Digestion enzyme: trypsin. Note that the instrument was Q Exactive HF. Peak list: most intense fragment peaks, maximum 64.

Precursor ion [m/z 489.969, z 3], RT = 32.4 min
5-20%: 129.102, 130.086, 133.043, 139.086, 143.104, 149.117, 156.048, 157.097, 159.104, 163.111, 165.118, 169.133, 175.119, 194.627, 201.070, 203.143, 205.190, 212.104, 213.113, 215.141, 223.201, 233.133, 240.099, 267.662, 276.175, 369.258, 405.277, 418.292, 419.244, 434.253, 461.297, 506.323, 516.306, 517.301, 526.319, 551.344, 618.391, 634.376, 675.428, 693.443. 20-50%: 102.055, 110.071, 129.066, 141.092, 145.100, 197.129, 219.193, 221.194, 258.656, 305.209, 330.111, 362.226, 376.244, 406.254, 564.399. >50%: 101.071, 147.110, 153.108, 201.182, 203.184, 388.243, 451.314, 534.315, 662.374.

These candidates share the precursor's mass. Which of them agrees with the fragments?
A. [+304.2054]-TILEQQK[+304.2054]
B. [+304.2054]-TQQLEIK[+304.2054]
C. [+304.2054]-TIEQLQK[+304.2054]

B
Matches (b and y ions) = 2 for A, 6 for B and 2 for C.

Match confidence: 98%
Fragment annotation: 101.071 (imm Q); 102.055 (imm E); 305.209 (intact tag); 406.254 (b1); 451.314 (y1); 506.323 (a2); 516.306 (b2-H2O); 534.315 (b2); 564.399 (y2); 634.376 (a3); 662.374 (b3); 675.428 (y3-H2O); 693.443 (y3)